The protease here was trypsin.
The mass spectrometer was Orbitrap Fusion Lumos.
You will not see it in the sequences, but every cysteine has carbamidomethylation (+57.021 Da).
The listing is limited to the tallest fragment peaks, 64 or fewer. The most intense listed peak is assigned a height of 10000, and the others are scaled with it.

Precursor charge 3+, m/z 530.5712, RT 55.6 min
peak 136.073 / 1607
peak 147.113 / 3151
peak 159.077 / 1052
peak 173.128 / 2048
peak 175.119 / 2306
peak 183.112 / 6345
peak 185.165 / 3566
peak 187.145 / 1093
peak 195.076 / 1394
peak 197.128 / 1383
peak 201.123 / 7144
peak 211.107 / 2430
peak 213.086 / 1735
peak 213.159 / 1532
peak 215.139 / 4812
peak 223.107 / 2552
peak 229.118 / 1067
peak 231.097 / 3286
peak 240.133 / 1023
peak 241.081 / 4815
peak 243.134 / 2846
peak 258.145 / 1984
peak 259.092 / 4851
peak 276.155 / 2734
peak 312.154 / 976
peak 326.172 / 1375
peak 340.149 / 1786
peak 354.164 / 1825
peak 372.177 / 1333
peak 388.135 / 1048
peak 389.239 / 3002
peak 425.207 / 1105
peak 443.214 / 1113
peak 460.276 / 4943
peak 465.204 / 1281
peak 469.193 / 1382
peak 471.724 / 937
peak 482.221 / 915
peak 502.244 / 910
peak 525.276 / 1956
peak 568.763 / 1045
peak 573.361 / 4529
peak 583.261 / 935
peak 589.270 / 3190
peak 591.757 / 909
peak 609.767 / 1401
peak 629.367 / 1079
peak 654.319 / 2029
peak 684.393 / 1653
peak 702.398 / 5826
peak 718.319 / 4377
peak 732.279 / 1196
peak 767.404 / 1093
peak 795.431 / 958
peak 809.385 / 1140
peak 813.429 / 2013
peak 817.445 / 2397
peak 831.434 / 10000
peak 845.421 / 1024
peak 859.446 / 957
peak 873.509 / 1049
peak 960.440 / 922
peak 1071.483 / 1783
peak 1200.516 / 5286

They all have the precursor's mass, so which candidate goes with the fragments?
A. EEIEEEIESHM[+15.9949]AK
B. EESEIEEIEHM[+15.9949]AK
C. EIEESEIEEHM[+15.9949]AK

A, namely EEIEEEIESHM[+15.9949]AK. Totals of matched b and y ions: 8 for A, 3 for B and 5 for C.

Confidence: firm
Fragment assignments: 147.113 y1+ | 502.244 y4+ | 589.270 y5+ | 718.319 y6+ | 960.440 y8+ | 609.767 y10++ | 259.092 b2+ | 372.177 b3+ | 201.123 y2-NH3+ | 525.276 y5-CH4SO+ | 654.319 y6-CH4SO+ | 767.404 y7-CH4SO+ | 471.724 y8-H2O++ | 1071.483 y9-H2O+ | 1200.516 y10-H2O+ | 241.081 b2-H2O+ | 354.164 b3-H2O+ | 231.097 a2+ | 388.135 EEE internal
Likely interfering peptide: EVEELAIEK/2 at m/z 530.28, with 229.118 b2+ | 276.155 y2+ | 389.239 y3+ | 460.276 y4+ | 573.361 y5+ | 702.398 y6+